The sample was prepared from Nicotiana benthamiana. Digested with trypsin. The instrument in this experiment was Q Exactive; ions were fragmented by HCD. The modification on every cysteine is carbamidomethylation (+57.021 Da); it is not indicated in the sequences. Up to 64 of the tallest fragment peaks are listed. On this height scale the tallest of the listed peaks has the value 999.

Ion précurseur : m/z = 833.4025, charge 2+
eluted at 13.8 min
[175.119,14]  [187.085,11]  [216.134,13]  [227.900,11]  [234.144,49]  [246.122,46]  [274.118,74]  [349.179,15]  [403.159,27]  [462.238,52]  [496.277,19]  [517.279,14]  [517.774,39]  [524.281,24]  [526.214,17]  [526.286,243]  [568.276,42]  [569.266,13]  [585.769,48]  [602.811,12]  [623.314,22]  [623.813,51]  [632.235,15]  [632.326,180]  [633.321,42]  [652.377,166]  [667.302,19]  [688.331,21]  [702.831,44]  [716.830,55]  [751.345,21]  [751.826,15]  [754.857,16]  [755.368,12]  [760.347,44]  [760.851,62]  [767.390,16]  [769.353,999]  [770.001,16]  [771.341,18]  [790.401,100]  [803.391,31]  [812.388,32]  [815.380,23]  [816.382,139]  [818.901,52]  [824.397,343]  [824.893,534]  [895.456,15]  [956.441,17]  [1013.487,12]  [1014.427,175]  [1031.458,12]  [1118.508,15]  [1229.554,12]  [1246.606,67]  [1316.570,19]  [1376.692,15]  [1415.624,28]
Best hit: SWEPDRQDRYVSK, very high
Modified residues: none; Elemental formula: C72H108N22O24; Precursor error: -0.1 ppm; Explained intensity: 57%; Cleavages seen: 9 of 12; Neutral mass: 1664.790 Da; Residues the ladder does not order: S1-W2, P4-D5, Q7-D8
Assignments:
234.144: y2
496.277: y4
652.377: y5
895.456: y7
526.286: y8^2+
632.326: y10^2+
274.118: b2
403.159: b3
771.341: b6
1014.427: b8
585.769: b9^2+
667.302: b10^2+
716.830: b11^2+
760.347: b12^2+
216.134: y2-18
517.279: y8-18^2+
517.774: y8-17^2+
1246.606: y10-17
623.314: y10-18^2+
623.813: y10-17^2+
688.331: y11-17^2+
1316.570: b10-17
1415.624: b11-17
751.345: b12-18^2+
751.826: b12-17^2+
246.122: a2
824.397: prec-18^2+
824.893: prec-17^2+
760.851: b12^2+ isotope